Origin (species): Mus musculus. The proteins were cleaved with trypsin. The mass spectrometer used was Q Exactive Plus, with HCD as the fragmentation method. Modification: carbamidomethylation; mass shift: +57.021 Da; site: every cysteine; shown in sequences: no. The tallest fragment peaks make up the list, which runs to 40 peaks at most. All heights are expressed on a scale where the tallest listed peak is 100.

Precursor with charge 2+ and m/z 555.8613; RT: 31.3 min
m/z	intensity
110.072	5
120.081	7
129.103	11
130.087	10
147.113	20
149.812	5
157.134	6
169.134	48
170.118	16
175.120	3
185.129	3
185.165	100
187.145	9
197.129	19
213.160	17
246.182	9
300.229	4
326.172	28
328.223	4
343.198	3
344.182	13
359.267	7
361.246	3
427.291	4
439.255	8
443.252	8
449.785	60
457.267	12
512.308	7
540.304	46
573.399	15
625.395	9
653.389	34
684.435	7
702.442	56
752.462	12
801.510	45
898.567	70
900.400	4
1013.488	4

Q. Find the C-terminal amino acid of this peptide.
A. It is lysine (K).

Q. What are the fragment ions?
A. 147.113 -> y1 | 246.182 -> y2 | 359.267 -> y3 | 573.399 -> y4 | 702.442 -> y5 | 801.510 -> y6 | 898.567 -> y7 | 449.785 -> y7 2+ | 213.160 -> b2 | 752.462 -> b6 | 129.103 -> y1-H2O | 130.087 -> y1-NH3 | 684.435 -> y5-H2O | 185.165 -> a2 | 169.134 -> int PV-CO | 197.129 -> int PV | 300.229 -> int K(hib)L-CO | 326.172 -> int PVE | 328.223 -> int K(hib)L | 344.182 -> int EK(hib) | 427.291 -> int K(hib)LV | 439.255 -> int IPVE | 443.252 -> int VEK(hib) | 457.267 -> int EK(hib)L | 540.304 -> int PVEK(hib) | 653.389 -> int PVEK(hib)L

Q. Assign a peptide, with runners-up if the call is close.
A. VIPVEK(hib)LVK
Match confidence: 90%

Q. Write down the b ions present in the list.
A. b2 and b6.

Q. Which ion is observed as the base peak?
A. The peak at m/z 185.165 is a2: the first 2 residues (VI), charge 1+, minus CO.